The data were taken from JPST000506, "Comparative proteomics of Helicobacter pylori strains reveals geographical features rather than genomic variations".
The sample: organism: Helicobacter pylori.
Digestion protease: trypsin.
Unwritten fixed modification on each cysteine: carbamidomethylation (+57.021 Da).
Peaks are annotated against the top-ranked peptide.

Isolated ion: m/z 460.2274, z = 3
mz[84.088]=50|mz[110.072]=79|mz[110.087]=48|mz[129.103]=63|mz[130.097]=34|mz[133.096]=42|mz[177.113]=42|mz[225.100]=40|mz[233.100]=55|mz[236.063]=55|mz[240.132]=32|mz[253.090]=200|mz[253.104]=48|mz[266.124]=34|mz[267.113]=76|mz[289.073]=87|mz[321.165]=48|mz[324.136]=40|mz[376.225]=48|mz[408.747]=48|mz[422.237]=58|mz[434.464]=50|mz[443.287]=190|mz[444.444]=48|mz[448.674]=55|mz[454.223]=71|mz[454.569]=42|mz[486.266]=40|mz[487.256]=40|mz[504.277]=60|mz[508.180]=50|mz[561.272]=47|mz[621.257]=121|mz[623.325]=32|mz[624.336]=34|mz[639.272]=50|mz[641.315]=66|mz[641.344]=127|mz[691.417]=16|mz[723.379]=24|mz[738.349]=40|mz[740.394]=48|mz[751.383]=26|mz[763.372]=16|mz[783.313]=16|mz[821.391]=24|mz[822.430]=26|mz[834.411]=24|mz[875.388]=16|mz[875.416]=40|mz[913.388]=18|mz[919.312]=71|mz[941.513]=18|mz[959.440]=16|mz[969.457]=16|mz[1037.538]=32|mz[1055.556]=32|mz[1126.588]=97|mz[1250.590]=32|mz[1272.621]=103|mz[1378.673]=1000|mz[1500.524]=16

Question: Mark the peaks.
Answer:
110.072,imm. H
129.103,y1-H2O
225.100,a2
236.063,b2-NH3
253.090,b2
324.136,b3
376.225,y3
454.223,precursor-H2O³⁺
486.266,y4-H2O
487.256,y4-NH3
504.277,y4
508.180,b5-H2O
621.257,b6-H2O
623.325,y5-H2O
639.272,b6
641.344,y5
723.379,y6-NH3
738.349,b7
740.394,y6
875.388,b8
1037.538,y9-H2O
1055.556,y9
1126.588,y10
1378.673,precursor

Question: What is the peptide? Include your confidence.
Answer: N[Deamidated]HADSLVHQTQK
Reliability: 0.98
Also possible: none found

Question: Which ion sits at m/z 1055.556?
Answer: m/z 1055.556, ion y9, the last 9 residues (DSLVHQTQK), charge 1+.

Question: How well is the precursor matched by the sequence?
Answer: The theoretical value, m/z 460.2285, yields a relative error of -2.4 ppm.